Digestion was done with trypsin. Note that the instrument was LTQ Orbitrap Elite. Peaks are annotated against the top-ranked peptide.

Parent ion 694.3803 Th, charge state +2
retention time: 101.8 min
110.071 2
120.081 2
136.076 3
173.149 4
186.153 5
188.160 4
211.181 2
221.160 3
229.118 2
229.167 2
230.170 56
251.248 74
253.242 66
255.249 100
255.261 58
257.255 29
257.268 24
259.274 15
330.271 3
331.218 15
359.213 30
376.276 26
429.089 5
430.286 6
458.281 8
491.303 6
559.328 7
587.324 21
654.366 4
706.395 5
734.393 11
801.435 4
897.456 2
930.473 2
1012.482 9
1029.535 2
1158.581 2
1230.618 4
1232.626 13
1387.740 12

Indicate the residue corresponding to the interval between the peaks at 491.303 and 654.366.
The step is 163.063; tyrosine (Y) has residue mass 163.063 and matches it.

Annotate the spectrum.
120.081 = immonium F; 136.076 = immonium Y; 230.170 = tag ion; 331.218 = a1; 359.213 = b1; 376.276 = y1; 430.286 = a2; 458.281 = b2; 491.303 = y2; 559.328 = a3; 587.324 = b3; 654.366 = y3; 706.395 = a4; 734.393 = b4; 801.435 = y4; 897.456 = b5; 930.473 = y5; 1012.482 = b6

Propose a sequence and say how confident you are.
#1 (+229.16)-EVEFYDK(+229.16) (confidence 99%)

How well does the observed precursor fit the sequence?
The calculated value is m/z 694.3791, and the resulting error is +1.7 ppm.

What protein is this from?
Zinc finger, FYVE domain containing 21 (A0A3Q2D9J5), residues 102 to 108; the same sequence is also encoded elsewhere (other genes: 1).

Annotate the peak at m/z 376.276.
Peak m/z 376.276 -> y1: the last residue (K), charge 1+.

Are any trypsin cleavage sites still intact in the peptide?
Count: 0.